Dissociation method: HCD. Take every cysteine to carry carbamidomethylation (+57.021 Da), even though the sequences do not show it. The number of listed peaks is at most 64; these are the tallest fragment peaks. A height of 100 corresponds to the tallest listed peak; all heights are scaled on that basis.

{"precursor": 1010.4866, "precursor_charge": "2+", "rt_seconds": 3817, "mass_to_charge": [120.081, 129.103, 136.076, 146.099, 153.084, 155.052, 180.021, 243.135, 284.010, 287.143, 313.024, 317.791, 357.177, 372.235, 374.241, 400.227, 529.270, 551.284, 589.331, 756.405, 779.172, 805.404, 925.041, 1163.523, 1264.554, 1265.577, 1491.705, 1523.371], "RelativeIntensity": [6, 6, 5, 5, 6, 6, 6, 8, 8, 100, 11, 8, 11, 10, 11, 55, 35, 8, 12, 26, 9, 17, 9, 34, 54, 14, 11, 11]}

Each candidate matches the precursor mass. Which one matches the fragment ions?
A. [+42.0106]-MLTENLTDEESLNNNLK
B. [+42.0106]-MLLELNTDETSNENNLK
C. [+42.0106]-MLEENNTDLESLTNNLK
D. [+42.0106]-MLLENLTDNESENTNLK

The answer is D. Count the b and y ions that match: 2 for A, 8 for B, 3 for C and 10 for D.

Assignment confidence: very strong
What each peak is:
  287.14 b2
  400.23 b3
  1264.55 y11
  529.27 b4
  1163.52 y10
  756.41 b6
  805.40 y7
  589.33 y5
  357.18 int(LEN)
  1491.71 y13
  374.24 y3
  372.24 a3
  243.14 int(LE)
  129.10 y1-H2O